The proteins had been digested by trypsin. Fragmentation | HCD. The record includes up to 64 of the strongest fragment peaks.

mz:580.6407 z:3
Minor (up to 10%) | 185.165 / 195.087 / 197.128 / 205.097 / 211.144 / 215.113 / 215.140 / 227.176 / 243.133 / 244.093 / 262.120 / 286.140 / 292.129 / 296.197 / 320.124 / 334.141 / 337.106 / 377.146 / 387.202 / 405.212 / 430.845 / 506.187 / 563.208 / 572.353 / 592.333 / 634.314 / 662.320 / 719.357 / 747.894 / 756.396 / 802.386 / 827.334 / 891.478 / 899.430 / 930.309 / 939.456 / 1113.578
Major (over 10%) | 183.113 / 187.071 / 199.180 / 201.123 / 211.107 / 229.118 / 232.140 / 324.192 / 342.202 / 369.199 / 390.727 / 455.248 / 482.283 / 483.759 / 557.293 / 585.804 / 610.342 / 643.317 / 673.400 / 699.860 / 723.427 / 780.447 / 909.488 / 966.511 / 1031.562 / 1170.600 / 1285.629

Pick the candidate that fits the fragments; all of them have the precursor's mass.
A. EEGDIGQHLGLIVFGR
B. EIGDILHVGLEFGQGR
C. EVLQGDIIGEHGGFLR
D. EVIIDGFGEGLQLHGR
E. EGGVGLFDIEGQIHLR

Which one? D, EVIIDGFGEGLQLHGR.

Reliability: 0.99
Fragment ions:
ion	m/z
y2	232.140
y3	369.199
y4	482.283
y5	610.342
y6	723.427
y7	780.447
y7++	390.727
y8	909.488
y8++	455.248
y9	966.511
y9++	483.759
y10	1113.578
y10++	557.293
y11	1170.600
y11++	585.804
y12	1285.629
y12++	643.317
y13++	699.860
y14++	756.396
b2	229.118
b3	342.202
y2-NH3	215.113
y8-H2O	891.478
y12-H2O++	634.314
y14-NH3++	747.894
b2-H2O	211.107
b3-H2O	324.192
a2	201.123
internal GE	187.071
internal HG	195.087
internal II-CO	199.180
internal GF	205.097
internal II	227.176
internal GEG	244.093
internal GFG	262.120
internal IDG	286.140
internal DGF	320.124
internal FGE	334.141
internal DGFG	377.146